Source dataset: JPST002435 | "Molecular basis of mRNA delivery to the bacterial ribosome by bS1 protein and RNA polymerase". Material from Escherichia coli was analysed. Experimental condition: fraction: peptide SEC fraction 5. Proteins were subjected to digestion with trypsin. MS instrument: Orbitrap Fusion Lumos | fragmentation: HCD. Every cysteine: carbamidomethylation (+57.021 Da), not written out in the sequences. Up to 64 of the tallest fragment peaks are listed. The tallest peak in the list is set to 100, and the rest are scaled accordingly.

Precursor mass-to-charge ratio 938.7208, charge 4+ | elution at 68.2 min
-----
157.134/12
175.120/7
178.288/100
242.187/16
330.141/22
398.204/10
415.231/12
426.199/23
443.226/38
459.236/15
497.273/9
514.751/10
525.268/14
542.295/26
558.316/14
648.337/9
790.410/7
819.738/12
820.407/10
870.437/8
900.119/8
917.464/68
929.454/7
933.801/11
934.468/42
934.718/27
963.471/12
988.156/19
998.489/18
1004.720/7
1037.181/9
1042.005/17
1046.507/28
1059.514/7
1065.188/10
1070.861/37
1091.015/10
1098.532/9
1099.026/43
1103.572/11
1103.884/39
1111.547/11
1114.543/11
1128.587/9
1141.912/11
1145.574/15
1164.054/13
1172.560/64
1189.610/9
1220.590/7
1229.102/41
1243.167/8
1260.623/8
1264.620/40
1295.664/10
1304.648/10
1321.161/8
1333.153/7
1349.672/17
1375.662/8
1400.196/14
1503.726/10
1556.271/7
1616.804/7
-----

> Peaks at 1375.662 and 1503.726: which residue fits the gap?
Subtraction gives 128.064, which matches the residue mass of glutamine (Q) (128.059).

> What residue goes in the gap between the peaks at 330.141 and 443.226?
Taking the difference yields 113.085, in agreement with leucine or isoleucine (L/I), residue mass 113.084.

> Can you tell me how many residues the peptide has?
A total of 34 residues.

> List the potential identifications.
ASGNIVTFYTGLALFNSANGHLQTEVEPFDVHFR
Conf.: 0.99

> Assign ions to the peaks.
175.120: y1 | 330.141: b4 | 415.231: a5 | 426.199: b5-NH3 | 443.226: b5 | 459.236: y7 2+ | 514.751: y8-H2O 2+ | 525.268: b6-NH3 | 542.295: b6 | 558.316: y4 | 790.410: b8 | 819.738: y21 3+ | 820.407: y6 | 900.119: y24 3+ | 917.464: y7 | 933.801: y25 3+ | 934.468: precursor-NH3 4+ | 934.718: precursor-NH3 4+ isotope | 988.156: y26 3+ | 998.489: y17 2+ | 1037.181: y27 3+ | 1042.005: y18 2+ | 1046.507: y8 | 1070.861: y28 3+ | 1099.026: y19 2+ | 1103.884: y29 3+ | 1111.547: b11 | 1145.574: y9 | 1164.054: y20-NH3 2+ | 1172.560: y20 2+ | 1220.590: y21-NH3 2+ | 1229.102: y21 2+ | 1264.620: y22 2+ | 1295.664: b13 | 1321.161: y23 2+ | 1349.672: y24 2+ | 1375.662: y11 | 1400.196: y25 2+ | 1503.726: y12 | 1616.804: y13

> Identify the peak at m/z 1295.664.
Ion b13 is the peak at m/z 1295.664: the first 13 residues (ASGNIVTFYTGLA), charge 1+.

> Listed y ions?
y1, y4, y6, y7, y8, y9, y11, y12, y13, y17, y18, y19, y20, y21, y22, y23, y24, y25, y26, y27, y28 and y29.